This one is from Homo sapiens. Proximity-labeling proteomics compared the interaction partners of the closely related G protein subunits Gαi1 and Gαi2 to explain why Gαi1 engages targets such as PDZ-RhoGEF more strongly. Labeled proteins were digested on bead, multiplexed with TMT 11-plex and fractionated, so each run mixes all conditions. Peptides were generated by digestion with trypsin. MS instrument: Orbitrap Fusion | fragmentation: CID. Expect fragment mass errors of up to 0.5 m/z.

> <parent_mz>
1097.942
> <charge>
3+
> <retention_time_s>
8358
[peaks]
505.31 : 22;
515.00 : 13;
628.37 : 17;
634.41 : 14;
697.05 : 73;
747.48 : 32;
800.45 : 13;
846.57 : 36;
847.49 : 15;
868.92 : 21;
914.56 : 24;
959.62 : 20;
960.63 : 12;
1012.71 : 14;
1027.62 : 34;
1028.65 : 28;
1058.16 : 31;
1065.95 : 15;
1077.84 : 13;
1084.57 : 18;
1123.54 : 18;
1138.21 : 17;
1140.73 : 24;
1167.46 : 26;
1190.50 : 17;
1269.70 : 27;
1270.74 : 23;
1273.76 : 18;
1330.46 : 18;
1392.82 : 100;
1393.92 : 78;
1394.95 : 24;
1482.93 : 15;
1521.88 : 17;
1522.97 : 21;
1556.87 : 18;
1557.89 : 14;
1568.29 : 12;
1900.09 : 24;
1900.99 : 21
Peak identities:
505.31,y2
634.41,y3
747.48,y4
846.57,y5
959.62,y6
1392.82,y11
697.05,y11(2+)
1521.88,y12
868.92,y14(2+)
628.37,b4
800.45,b6
914.56,b7
1027.62,b8
1140.73,b9
1269.70,b10
1556.87,b13
1900.09,b16
1167.46,b21(2+)
847.49,y5+i
960.63,y6+i
1028.65,b8+i
1270.74,b10+i
1393.92,y11+i
1557.89,b13+i
1900.99,b16+i
Putative IDs: {"[TMT6plex]-VLGETANILETGETLEPAGAHLVLEEK[TMT6plex]": "99%"}
PTMs: a TMT 6/10/11-plex tag on the N-terminus and a TMT 6/10/11-plex tag on K27
Calculated monoisotopic mass: 3290.8015 Da
Matched intensity: 74%
Measured neutral mass: 3290.804 Da
Order not shown by the fragments: V1-E4, T5-A6, T11-E13, T14-L15, P17-H21, E26-K27